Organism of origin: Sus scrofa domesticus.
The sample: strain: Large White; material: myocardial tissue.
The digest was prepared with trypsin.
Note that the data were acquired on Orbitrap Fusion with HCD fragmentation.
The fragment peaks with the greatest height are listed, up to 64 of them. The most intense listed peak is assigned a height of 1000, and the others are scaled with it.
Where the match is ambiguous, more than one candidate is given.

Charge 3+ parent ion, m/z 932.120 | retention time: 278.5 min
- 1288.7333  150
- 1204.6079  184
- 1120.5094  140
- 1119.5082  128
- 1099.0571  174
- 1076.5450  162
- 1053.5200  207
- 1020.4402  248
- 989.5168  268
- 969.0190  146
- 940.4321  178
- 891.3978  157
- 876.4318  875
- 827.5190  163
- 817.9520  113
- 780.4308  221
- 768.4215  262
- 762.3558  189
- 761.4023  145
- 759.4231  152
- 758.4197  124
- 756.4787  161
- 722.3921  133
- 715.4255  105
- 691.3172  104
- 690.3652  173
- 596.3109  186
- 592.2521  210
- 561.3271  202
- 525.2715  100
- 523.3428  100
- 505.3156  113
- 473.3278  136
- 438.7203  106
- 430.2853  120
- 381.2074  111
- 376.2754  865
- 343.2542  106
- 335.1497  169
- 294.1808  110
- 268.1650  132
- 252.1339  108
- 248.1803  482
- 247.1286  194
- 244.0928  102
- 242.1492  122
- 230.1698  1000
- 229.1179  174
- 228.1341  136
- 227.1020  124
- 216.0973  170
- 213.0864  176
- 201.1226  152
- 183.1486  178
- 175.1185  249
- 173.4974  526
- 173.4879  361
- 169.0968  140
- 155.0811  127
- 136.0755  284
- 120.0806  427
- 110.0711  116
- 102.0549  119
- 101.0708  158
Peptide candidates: {"(+229.16)-K(+72.02)MEADLSQLQTEVEEAVQEC(+57.02)R": "75%"}
Observed mass: 2793.338 Da
Fragment annotation: 230.1698: intact tag, 876.4318: b5, 989.5168: b6, 175.1185: y1, 1020.4402: y8, 592.2521: y4, 561.3271: b2, 762.3558: y6, 1204.6079: b8, 690.3652: b3, 335.1497: y2, 1076.5450: b7, 101.0708: imm(Q), 891.3978: y7, 761.4023: b4, 1120.5094: y9 13C, 1119.5082: y9, 430.2853: b1, 102.0549: imm(E), 381.2074: b4^2, 438.7203: b5^2, 691.3172: y5